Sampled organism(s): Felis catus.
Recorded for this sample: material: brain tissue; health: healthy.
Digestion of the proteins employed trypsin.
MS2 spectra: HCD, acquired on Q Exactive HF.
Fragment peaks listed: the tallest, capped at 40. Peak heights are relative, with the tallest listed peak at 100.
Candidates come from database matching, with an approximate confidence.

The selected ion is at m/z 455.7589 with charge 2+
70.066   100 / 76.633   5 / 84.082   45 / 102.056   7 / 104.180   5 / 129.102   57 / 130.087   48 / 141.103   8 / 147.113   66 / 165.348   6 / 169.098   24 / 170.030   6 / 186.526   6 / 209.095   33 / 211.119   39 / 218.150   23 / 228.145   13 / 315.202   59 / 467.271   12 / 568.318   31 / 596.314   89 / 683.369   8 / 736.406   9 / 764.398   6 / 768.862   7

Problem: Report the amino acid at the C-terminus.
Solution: Lysine, symbol K.

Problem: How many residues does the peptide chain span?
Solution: It has 9 residues.

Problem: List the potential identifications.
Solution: ARPAAEPAK [0.99]

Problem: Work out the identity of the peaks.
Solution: immonium P 70.066; immonium K-NH3 84.082; immonium E 102.056; y1-H2O 129.102; y1-NH3 130.087; int. PA-CO 141.103; y1 147.113; int. PA 169.098; b2-NH3 211.119; y2 218.150; b2 228.145; y3 315.202; b5 467.271; a6 568.318; b6 596.314; y7 683.369; a8 736.406; b8 764.398

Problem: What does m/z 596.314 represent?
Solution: The peak at m/z 596.314 is assigned to b6, which represents the first 6 residues (ARPAAE), charge 1+.